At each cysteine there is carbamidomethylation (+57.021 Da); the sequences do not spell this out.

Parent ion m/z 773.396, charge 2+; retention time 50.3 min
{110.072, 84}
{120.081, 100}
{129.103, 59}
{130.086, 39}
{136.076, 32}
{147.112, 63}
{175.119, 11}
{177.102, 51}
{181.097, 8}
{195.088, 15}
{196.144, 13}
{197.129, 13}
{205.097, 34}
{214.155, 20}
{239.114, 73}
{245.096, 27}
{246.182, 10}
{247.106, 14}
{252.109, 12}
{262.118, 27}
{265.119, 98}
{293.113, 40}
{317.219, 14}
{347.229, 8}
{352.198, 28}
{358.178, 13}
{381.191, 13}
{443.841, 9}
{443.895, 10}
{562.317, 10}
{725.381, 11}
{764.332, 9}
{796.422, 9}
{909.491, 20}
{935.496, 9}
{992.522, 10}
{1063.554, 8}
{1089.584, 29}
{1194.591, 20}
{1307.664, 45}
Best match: THLMQAIGNEIYR
Conf.: 0.90
Chemical formula: C67H108N20O20S
Calculated mass: 1544.7769 Da
Source protein: Chromosomal replication initiator protein DnaA (dnaA, A0A0B7GSL8)
Location: 168-180
Precursor neutral mass: 1544.777 Da
Order taken from the database: T1-H2, A6-Y12
Assigned peaks: 110.072 -> imm(H), 136.076 -> imm(Y), 175.119 -> y1, 239.114 -> b2, 352.198 -> b3, 935.496 -> y8, 1063.554 -> y9, 1194.591 -> y10
Likely also present: EYVPM(+15.99)LAYSQSIK [z=2] - 147.112 -> y1, 293.113 -> b2, 347.229 -> y3, 562.317 -> y5, 725.381 -> y6, 796.422 -> y7

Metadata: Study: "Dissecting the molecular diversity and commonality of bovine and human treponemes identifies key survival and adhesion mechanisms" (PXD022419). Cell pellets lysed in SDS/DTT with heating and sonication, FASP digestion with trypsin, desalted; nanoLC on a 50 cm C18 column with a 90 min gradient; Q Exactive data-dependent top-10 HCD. Conditions of this sample: material: cell pellet. enzyme=trypsin. Mass spectrometer used: Q Exactive.